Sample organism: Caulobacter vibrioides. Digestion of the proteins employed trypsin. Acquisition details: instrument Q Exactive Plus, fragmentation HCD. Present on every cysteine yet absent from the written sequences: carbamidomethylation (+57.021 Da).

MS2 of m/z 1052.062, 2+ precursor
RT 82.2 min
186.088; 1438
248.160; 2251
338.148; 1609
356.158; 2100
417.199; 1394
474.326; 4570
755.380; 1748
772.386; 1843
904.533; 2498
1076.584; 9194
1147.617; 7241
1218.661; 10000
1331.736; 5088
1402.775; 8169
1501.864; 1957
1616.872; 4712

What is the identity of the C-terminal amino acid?
Lysine [K].

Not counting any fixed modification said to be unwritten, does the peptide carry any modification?
No, none.

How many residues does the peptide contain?
21 residues long.

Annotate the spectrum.
186.088,b2+
248.160,y2+
356.158,b4-H2O+
417.199,internal-STID
474.326,y4+
772.386,b8+
904.533,y8+
1076.584,y10+
1147.617,y11+
1218.661,y12+
1331.736,y13+
1402.775,y14+
1501.864,y15+
1616.872,y16+

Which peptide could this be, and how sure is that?
GQSTIDVALAAGDTITDLLTK - 99%